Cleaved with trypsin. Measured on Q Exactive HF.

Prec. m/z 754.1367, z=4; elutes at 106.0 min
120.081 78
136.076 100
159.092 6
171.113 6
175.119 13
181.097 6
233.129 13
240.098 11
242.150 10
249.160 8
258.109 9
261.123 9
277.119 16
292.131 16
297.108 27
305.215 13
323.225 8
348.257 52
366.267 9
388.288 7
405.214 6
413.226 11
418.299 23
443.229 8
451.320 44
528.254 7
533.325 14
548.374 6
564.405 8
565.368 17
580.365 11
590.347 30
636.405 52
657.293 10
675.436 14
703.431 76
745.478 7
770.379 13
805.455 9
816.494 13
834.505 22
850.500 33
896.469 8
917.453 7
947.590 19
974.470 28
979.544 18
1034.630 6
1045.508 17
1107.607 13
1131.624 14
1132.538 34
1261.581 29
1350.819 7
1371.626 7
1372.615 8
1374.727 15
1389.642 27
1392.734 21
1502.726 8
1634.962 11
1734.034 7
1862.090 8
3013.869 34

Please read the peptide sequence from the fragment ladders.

Taking the precursor at m/z 754.1367 with its charge of 4+, we get a neutral mass of 3012.518 Da.

y ladder (C-terminus first), start = water + proton (19.018):
y1 175.119: +156.101 = R
y3 413.226: +238.107 = a gap that may be H + T (this step gives no order)
y4 528.254: +115.028 = D
y5 657.293: +129.039 = E
y6 770.379: +113.086 = L/I
y7 917.453: +147.074 = F
y8 974.470: +57.017 = G
y9 1045.508: +71.038 = A
y10 1132.538: +87.030 = S
y11 1261.581: +129.043 = E
y12 1389.642: +128.061 = Q
y13 1502.726: +113.084 = L/I
How far from the last y ion to MH+? 1510.80 = an unread stretch

b ladder as read from the N-terminus, with a proton (1.007) as the base:
b1 418.299: +417.292 = L/I with the terminal +304.21
b2 533.325: +115.026 = maybe D
b3 590.347: +57.022 = G
b4 703.431: +113.084 = L/I
b5 850.500: +147.069 = F
b6 979.544: +129.044 = E
b7 1107.607: +128.063 = Q

Joining the ladders at b 1107.607 and y 1502.726: 404.20 = an unread stretch

Result: (+304.21)-L<115.026>GLFEQ<404.20>LQESAGFLED<238.107>R, incomplete where a mass is shown. Mass does not tell L from I, so L stands for either.

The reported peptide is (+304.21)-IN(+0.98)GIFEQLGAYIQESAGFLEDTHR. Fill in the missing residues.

N(+0.98) accounts for the 115.026 gap (calc. 115.027).
LGAY accounts for the 404.20 gap (calc. 404.206).
TH accounts for the 238.107 gap (calc. 238.107).
Its calculated mass is 3012.515 Da, and the precursor gives 3012.518.

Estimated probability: 99%
Peak identities:
136.08 → immonium Y
120.08 → immonium F
703.43 → b4
1132.54 → y10
850.50 → b5
590.35 → b3
1261.58 → y11
974.47 → y8
1389.64 → y12
418.30 → b1
979.54 → b6
1045.51 → y9
292.13 → GAY internal
277.12 → FE internal
675.44 → a4
533.33 → b2
1107.61 → b7
305.22 → tag ion
770.38 → y6
175.12 → y1
413.23 → y3
240.10 → EQ-H2O internal
242.15 → QL internal
657.29 → y5
258.11 → EQ internal
1372.62 → y12-NH3
1502.73 → y13
917.45 → y7
528.25 → y4
1371.63 → y12-H2O
171.11 → GI internal
405.21 → YIQ internal